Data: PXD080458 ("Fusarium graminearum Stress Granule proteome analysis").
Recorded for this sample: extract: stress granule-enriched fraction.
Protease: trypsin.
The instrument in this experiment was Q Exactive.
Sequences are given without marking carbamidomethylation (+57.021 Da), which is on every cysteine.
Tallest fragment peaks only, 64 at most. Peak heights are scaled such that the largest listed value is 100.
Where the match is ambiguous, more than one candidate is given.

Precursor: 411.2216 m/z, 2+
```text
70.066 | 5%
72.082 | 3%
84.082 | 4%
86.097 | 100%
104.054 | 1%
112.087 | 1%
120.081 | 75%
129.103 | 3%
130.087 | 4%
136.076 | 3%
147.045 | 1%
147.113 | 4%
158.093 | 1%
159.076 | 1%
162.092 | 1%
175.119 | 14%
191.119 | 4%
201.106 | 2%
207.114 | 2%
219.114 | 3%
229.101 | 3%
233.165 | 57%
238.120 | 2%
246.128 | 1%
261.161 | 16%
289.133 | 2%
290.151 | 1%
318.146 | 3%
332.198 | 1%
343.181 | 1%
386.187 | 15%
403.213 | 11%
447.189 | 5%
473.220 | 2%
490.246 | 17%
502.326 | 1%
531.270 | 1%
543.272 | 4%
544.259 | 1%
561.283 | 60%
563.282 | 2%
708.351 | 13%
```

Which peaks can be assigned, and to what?
86.097 imm(L/I), 120.081 imm(F), 561.283 y(5), 233.165 a(2), 490.246 y(4), 261.161 b(2), 386.187 y(3)-NH3, 175.119 y(1), 708.351 y(6), 403.213 y(3), 70.066 imm(P), 191.119 FA-CO internal, 543.272 y(5)-H2O, 219.114 FA internal, 229.101 PM internal, 289.133 y(2)-NH3, 473.220 y(4)-NH3, 201.106 PM-CO internal, 544.259 y(5)-NH3, 104.054 imm(M), 112.087 imm(R-NH3), 159.076 AS internal, 332.198 b(3), 158.093 y(1)-NH3

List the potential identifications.
LFASPMR, high

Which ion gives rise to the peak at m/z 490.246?
The peak at m/z 490.246 is y(4): the last 4 residues (SPMR), charge 1+.